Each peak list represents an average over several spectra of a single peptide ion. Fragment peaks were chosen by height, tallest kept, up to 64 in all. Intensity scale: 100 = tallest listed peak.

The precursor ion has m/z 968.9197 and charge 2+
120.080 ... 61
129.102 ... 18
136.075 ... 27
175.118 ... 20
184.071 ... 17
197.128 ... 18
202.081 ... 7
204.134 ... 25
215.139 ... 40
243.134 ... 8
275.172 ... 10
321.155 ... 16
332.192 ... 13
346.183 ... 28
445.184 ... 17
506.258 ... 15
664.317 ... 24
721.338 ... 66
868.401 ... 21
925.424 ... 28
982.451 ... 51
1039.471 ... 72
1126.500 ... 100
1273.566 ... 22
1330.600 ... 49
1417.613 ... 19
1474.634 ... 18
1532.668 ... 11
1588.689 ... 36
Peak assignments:
175.118  y1
346.183  y4
664.317  y8
721.338  y9
868.401  y10
925.424  y11
982.451  y12
1039.471  y13
1126.500  y14
1330.600  y16
1417.613  y17
1474.634  y18
1588.689  y20
202.081  b3
184.071  b3-H2O
445.184  b6-H2O
120.080  imm. F
Sequence: GSGFGGGSGFSGGGFGGGGFGGGR, probability 99%
Mods: none
Cleavages seen: 14 of 23

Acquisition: The material is from Homo sapiens. The peptide ions were fragmented by HCD.